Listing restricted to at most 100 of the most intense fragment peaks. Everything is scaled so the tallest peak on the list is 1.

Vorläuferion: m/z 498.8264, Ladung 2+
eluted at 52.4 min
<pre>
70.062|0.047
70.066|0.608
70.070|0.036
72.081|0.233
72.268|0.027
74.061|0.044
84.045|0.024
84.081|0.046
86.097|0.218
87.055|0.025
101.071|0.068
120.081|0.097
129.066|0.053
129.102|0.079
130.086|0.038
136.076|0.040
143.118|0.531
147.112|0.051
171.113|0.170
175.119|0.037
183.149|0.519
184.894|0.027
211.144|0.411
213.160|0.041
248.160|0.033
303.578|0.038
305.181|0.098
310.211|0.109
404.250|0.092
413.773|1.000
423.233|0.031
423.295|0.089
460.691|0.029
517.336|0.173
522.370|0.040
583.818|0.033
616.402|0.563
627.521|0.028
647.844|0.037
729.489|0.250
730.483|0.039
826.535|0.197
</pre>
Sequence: AVPLVLVGTK [0.99]
Modifications: none
Molecular formula: C47H85N11O12
Bonds covered: 8 of 9
Protein match: Ras-related protein Rap-2a-like (A0AAA9S8Q5)
Position in protein: 116-125
Organism: Bos taurus
Precursor neutral mass: 995.638 Da
Residues the ladder does not order: A1-V2
Peak labels:
- y1 +K, 147.112
- y2 +T, 248.160
- y3 +G, 305.181
- y4 +V, 404.250
- y5 +L, 517.336
- y6 +V, 616.402
- y7 +L, 729.489
- y8 +P, 826.535
- y8^2+, 413.773
- b2 +AV, 171.113
- y1-18, 129.102
- y1-17, 130.086
- a2, 143.118
- PL-28 internal, 183.149
- PL internal, 211.144
- LV internal, 213.160
- VPL internal, 310.211
- PLVL internal, 423.295
- imm. P, 70.066
- imm. V, 72.081
- imm. T, 74.061
- imm. K-17, 84.081
- imm. L/I, 86.097

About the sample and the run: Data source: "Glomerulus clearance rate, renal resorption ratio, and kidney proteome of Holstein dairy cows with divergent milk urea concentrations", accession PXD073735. The sample is from Bos taurus. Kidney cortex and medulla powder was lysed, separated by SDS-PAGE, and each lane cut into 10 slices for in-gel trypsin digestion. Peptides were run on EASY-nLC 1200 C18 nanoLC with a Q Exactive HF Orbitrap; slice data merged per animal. The sample: strain: German Holstein; material: kidney cortex and medulla; medium: total mixed ration, 15% crude protein. Digestion: trypsin. Measurements were performed with Q Exactive HF as the instrument.